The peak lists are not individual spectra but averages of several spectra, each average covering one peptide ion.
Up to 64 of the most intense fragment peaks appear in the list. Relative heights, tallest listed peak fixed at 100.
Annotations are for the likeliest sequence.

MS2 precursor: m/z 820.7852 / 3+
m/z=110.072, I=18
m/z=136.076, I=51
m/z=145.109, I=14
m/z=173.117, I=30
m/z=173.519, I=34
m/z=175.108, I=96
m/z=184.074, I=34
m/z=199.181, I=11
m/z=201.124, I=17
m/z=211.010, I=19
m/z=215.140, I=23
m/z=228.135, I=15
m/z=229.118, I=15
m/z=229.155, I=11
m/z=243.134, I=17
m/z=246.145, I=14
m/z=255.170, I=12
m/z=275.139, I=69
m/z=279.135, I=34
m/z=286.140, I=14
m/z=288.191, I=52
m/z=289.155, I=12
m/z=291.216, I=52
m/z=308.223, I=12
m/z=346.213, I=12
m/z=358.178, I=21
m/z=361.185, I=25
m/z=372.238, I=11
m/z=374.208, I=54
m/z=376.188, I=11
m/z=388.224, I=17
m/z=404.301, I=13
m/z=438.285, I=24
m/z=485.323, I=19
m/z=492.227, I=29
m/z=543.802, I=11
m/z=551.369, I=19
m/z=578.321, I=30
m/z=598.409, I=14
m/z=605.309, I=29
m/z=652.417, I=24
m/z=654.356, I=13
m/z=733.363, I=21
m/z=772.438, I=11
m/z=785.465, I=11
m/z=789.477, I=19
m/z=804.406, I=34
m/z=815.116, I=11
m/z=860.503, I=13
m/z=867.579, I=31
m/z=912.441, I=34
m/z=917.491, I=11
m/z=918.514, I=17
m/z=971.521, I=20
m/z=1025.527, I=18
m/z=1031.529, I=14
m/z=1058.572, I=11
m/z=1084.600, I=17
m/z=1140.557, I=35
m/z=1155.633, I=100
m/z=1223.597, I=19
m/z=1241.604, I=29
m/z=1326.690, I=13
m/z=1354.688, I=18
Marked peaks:
- y1, 291.216
- y2, 438.285
- y3, 551.369
- y4, 652.417
- y5, 789.477
- y6, 918.514
- y13^2, 772.438
- b2, 361.185
- b3, 492.227
- b4, 605.309
- b5, 733.363
- b6, 804.406
- b7, 917.491
- b9, 1031.529
- parent-NH3^3, 815.116
- int. LGG, 228.135
- int. GVE, 286.140
- immonium H, 110.072
- cleaved tag, 145.109
Top candidate: [iTRAQ4plex]-TDMIQALGGVEGILEHTLFK[iTRAQ4plex] - 0.99
Theoretical neutral mass: 2459.3338 Da | Cleavages seen: 13 of 19

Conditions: This sample is of Plasmodium falciparum origin. Fragmented by HCD.